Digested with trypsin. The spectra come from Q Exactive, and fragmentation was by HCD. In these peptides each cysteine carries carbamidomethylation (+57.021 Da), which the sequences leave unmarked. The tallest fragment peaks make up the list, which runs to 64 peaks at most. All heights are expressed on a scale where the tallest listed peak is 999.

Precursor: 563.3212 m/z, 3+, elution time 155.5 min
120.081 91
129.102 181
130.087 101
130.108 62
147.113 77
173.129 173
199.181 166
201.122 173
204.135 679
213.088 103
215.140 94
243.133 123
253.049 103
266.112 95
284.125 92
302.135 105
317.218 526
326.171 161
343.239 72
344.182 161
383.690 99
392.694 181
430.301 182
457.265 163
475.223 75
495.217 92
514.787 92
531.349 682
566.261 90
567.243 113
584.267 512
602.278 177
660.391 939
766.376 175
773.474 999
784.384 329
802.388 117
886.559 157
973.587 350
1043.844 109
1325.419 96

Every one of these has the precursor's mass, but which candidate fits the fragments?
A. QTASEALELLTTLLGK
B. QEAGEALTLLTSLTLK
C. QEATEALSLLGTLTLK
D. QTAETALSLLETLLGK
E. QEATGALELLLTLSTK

Choice D, QTAETALSLLETLLGK.

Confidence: 99%
Assigned peaks: 147.11 is y1, 204.14 is y2, 317.22 is y3, 430.30 is y4, 531.35 is y5, 660.39 is y6, 773.47 is y7, 886.56 is y8, 973.59 is y9, 602.28 is b6, 802.39 is b8, 129.10 is y1-H2O, 130.09 is y1-NH3, 213.09 is b2-NH3, 284.13 is b3-NH3, 584.27 is b6-H2O, 784.38 is b8-H2O, 173.13 is int LS-CO, 201.12 is int LS, 215.14 is int TL, 243.13 is int LE, 302.14 is int TAE, 326.17 is int LET-H2O, 344.18 is int LET, 457.27 is int LLET